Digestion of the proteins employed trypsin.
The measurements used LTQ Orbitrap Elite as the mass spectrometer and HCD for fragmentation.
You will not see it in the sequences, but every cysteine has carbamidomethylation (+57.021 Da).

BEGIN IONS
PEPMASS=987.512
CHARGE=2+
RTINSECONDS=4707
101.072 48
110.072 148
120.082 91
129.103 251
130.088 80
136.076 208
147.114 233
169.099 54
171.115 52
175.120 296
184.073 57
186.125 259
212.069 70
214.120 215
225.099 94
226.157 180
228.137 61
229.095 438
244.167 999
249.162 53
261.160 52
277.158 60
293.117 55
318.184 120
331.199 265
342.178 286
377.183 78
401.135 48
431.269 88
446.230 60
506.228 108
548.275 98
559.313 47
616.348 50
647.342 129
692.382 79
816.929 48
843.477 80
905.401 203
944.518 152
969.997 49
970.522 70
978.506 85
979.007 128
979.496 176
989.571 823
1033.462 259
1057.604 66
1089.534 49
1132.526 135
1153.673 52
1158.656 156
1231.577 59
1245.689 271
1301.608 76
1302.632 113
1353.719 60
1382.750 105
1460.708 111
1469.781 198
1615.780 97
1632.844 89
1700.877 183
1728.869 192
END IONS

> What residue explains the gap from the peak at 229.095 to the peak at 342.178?
The two peaks differ by 113.083; this matches leucine or isoleucine (L/I), residue mass 113.084.

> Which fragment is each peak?
ion	m/z
immonium H	110.072
immonium Y	136.076
y1	175.120
b2-NH3	212.069
b2	229.095
b3	342.178
y5	616.348
y14++	816.929
y7	843.477
y8	944.518
parent-H2O++	978.506
parent-NH3++	979.007
y9	1057.604
y10	1158.656
y11	1245.689
y12	1382.750
y13	1469.781
y14	1632.844

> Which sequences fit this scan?
NNLYSHSTITNINLVDR
Assignment confidence: 0.99
Apparently also in the isolation window: NVYEIGQERPDNISIPK/2 at m/z 986.51, with y1 147.114, b2 214.120, y2 244.167, b3 377.183, b4 506.228, b9 1089.534, y12 1353.719, b14 1615.780, b15 1728.869